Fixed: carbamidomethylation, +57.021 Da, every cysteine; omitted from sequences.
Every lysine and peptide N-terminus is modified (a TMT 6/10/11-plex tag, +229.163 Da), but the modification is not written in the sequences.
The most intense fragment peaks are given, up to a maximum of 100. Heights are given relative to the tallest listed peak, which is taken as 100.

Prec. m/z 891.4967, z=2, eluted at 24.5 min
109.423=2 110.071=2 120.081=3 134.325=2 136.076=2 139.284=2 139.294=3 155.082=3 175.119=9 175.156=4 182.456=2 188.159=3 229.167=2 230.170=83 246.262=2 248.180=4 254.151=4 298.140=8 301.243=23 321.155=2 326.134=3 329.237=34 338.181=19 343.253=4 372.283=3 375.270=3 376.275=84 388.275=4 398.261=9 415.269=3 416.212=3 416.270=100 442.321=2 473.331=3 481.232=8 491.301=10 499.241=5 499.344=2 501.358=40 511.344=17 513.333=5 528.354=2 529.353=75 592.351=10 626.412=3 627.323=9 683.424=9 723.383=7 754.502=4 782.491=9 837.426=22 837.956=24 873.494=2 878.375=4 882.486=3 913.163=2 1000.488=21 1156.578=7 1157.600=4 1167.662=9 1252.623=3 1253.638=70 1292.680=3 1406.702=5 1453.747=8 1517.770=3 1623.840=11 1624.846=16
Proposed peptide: VSIPGVYGGMTDK, 99%
Modified residues: only the fixed ones | Mass error: -0.6 ppm | Matched intensity: 77% | Backbone bonds with an ion: 11 of 12 | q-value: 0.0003 | Protein match: Glutathione-dependent formaldehyde dehydrogenase (D0Y83_04910, A0A5P6NF40) | Neutral mass: 1780.979 Da | Stretches of unproven order: none
Peak labels: b2 = 416.270, y1 = 376.275, intact tag = 230.170, b3 = 529.353, y10 = 1253.638, a3 = 501.358, b1 = 329.237, a1 = 301.243, y6 = 837.426, y7 = 1000.488, b3-H2O = 511.344, y3 = 592.351, y2 = 491.301, b5 = 683.424, b6 = 782.491, b2-H2O = 398.261, y10++ = 627.323, y12 = 1453.747, y4 = 723.383, y9 = 1156.578, b12 = 1406.702, a6 = 754.502, a2 = 388.275, internal PGV = 254.151, b4 = 626.412, precursor-H2O++ = 882.486, internal PG = 155.082, imm. Y = 136.076

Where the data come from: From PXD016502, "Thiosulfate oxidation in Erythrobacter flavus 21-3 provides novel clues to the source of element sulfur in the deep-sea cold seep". The specimen is from Qipengyuania flava. Experimental condition: strain: 21-3; genome: CP032228; material: cells; genotype: wild type; medium: 2216E marine broth in artificial seawater. The protein sample was treated with trypsin for digestion. Instrument: Q Exactive Plus, HCD.